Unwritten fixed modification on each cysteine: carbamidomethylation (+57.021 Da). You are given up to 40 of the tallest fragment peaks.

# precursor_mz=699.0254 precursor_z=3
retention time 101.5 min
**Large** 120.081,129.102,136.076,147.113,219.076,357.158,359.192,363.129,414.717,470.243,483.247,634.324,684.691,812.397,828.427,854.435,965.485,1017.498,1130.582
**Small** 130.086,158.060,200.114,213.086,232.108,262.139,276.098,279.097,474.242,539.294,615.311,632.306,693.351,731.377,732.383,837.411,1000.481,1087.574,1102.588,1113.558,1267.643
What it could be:
- (carb)-RPIELSDYIHPVCLPDK [70%]
Neutral mass: 2094.054 Da
Labelled peaks: 129.102: y1-H2O; 130.086: y1-NH3; 136.076: Imm-Y; 147.113: y1; 200.114: b1; 213.086: internal PD; 262.139: y2; 279.097: internal DY; 357.158: internal PVC; 359.192: y3; 414.717: y7(2+); 470.243: internal PVCL; 474.242: y8-H2O(2+); 483.247: y8(2+); 539.294: b4; 632.306: y5; 634.324: b10(2+); 693.351: parent-NH3(3+); 731.377: y6; 732.383: b12(2+); 812.397: b13(2+); 828.427: y7; 837.411: b7-NH3; 854.435: b7; 965.485: y8; 1000.481: b8-NH3; 1017.498: b8; 1102.588: a9; 1113.558: b9-NH3; 1130.582: b9; 1267.643: b10

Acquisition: Taxon: Homo sapiens. Recorded for this sample: strain: LX-2; material: hepatic stellate cells (live-cell labeling); comparison: 20 µM DP-PT probe versus 20 µM DP-PT probe plus 100 µM DP. The digest was prepared with trypsin. Instrument used: Q Exactive. Fragmentation used: HCD.